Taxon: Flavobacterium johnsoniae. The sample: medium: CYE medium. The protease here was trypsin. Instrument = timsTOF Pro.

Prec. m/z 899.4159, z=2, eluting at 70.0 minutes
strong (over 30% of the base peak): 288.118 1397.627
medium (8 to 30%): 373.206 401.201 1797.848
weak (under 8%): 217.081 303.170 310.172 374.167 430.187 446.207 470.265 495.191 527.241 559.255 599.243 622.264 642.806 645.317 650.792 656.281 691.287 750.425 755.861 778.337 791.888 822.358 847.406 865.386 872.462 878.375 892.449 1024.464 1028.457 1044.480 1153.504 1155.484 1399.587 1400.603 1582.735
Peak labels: 310.172 (y2 +YK), 822.358 (y6), 1024.464 (y8 +TT), 1153.504 (y9 +E), 650.792 (y10(2+) +F), 1397.627 (y11 +P), 755.861 (y12(2+) +I), 217.081 (b2 +SE), 288.118 (b3 +A), 401.201 (b4 +I), 645.317 (b6 +PF), 373.206 (a4), 374.167 (internal PFE), 691.287 (internal PFETTD)
Possible peptides: {"SEAIPFETTDSFYYK": "very high, 99%"}
Mods: none | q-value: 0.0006 | Source protein: LETM1-like protein (SAMN05444388_102318, A0A1M6XAK3) | Residues: 20-34 | Species: Flavobacterium johnsoniae | Peptide ends: one end was not made by the enzyme